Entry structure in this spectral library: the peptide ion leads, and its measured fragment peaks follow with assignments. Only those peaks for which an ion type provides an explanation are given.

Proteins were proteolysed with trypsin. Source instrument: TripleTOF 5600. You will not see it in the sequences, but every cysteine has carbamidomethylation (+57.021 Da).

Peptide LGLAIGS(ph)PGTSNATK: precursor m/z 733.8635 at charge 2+
```
> 129.103(0.044) y1-H2O
> 171.111(0.033) b2
> 242.149(0.055) GLA internal
> 284.197(0.110) b3
> 327.240(0.110) a4
> 355.237(0.178) b4
> 520.274(0.055) y5
> 621.323(0.077) y6
> 678.334(0.044) y7
> 684.872(0.088) parent-H3PO4++
> 775.390(0.166) y8
> 901.441(0.296) y10-H3PO4
> 942.399(0.066) y9
> 999.410(0.201) y10
> 1014.511(0.056) y11-H3PO4
> 1112.504(0.077) y11
> 1466.722(1.000) parent
```
Certainty: 99%

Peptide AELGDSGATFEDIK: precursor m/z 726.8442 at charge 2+
```
> 120.080(0.071) F immonium
> 173.093(0.171) a2
> 201.087(0.387) b2
> 260.193(0.213) y2
> 314.166(0.100) b3
> 371.190(0.100) b4
> 375.226(0.176) y3
> 392.143(0.085) FED internal
> 486.222(0.100) b5
> 493.190(0.085) TFED internal
> 504.271(0.100) y4
> 617.791(0.085) y12-H2O++
> 626.807(0.259) y12++
> 651.326(0.358) y5
> 717.851(0.144) parent-H2O++
> 718.322(0.085) parent-NH3++
> 752.382(0.228) y6
> 823.414(0.147) y7
> 880.442(0.358) y8
> 967.463(0.443) y9
> 1082.500(0.285) y10
> 1121.516(0.072) y11-H2O
> 1139.520(1.000) y11
> 1193.478(0.085) b12
> 1252.587(0.285) y12
```
Certainty: 99%

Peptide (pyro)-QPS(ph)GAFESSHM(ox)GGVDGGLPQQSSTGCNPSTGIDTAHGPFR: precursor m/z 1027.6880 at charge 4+
```
> 226.120(0.068) PQ internal
> 335.135(0.064) b4-H3PO4
> 354.178(0.057) PQQ internal
> 406.170(0.061) b5-H3PO4
> 433.111(0.065) b4
> 476.260(0.074) y4
> 504.152(0.154) b5
> 553.237(0.044) b6-H3PO4
> 613.315(0.042) y5
> 651.214(0.080) b6
> 780.258(0.051) b7
> 785.410(0.048) y7
> 843.884(0.062) y16++
> 894.411(0.056) y17++
> 900.424(0.056) y8
> 1045.481(0.071) y20++
> 1070.537(0.057) y10
> 1171.591(0.055) y11
> 1355.669(0.103) y13
> 1451.531(0.085) b14
> 1566.579(0.066) b15
> 1680.600(0.154) b17
> 1695.696(0.110) b18-H3PO4
> 1775.677(0.050) b18-H2O
> 1793.682(0.523) b18
> 1874.852(0.074) y18
> 1961.878(0.124) y19
> 2315.052(1.000) y22
> 4107.747(0.216) parent
```
Certainty: 99%

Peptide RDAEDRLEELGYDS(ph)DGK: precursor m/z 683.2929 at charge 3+
```
> 129.103(0.053) y1-H2O
> 130.086(0.026) y1-NH3
> 136.074(0.068) Y immonium
> 147.115(0.031) y1
> 204.133(0.100) y2
> 272.135(0.057) b2
> 372.176(0.038) b6++
> 444.220(0.033) a4
> 472.214(0.075) b4
> 570.219(0.034) b5-NH3
> 587.242(0.129) b5
> 726.318(0.041) b6-NH3
> 781.856(0.068) b13++
> 836.371(0.038) y8-H3PO4
> 1097.494(0.034) b9-NH3
> 1114.512(0.049) b9
> 1284.623(0.068) b11
> 1447.679(0.045) b12
> 1746.757(0.226) b15-H3PO4
> 2047.871(1.000) parent
```
Certainty: 99%

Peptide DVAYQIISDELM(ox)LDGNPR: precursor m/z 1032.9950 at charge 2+
```
> 272.174(0.172) y2
> 286.141(0.120) b3
> 443.242(0.140) y4
> 449.204(0.075) b4
> 558.268(0.137) y5
> 577.260(0.037) b5
> 671.344(0.126) y6
> 690.343(0.197) b6
> 803.438(0.158) b7
> 818.385(0.109) y7
> 931.462(0.109) y8
> 1060.504(0.037) y9
> 1175.523(0.176) y10
> 1198.564(0.081) y11-CH4SO
> 1247.619(0.051) b11
> 1262.571(0.214) y11
> 1375.647(0.283) y12
> 1424.740(0.035) y13-CH4SO
> 1470.745(0.035) y13-H2O
> 1488.722(0.118) y13
> 1616.805(0.043) y14
> 1793.820(0.128) b16
> 2064.989(1.000) parent
```
Certainty: 99%